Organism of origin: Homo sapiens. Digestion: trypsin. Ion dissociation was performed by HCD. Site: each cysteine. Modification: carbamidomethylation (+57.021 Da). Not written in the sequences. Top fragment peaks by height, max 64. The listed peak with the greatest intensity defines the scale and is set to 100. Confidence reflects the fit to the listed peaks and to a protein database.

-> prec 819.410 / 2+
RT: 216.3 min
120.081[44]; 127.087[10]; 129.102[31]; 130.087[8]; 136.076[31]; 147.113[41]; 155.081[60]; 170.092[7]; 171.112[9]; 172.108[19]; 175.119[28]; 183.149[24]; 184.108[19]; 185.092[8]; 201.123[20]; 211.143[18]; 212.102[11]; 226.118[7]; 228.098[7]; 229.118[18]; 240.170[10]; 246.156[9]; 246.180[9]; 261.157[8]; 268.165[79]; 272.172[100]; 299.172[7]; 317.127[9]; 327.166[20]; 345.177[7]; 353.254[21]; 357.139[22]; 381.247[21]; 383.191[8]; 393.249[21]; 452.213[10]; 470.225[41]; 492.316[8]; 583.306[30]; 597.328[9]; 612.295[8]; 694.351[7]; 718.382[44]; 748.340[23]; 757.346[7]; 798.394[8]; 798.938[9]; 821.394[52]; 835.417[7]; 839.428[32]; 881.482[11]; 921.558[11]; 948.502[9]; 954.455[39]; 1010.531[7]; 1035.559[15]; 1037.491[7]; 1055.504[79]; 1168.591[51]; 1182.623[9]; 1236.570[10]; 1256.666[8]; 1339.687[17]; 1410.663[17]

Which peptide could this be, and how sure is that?
SDPGLLTN[Deamidated]TMDVFVK
Estimated probability: 99%

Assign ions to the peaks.
F immonium 120.081, y1-H2O 129.102, y1-NH3 130.087, y1 147.113, y2 246.180, internal PGL 268.165, b4 357.139, internal PGLL 381.247, internal DPGL 383.191, y3 393.249, b5-H2O 452.213, b5 470.225, y4 492.316, b6 583.306, y13^2 718.382, y7 839.428, y8 954.455, y9-H2O 1037.491, y9 1055.504, y10 1168.591

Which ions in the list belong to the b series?
b4, b5 and b6.

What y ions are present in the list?
y1, y2, y3, y4, y7, y8, y9, y10 and y13.

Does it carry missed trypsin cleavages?
No.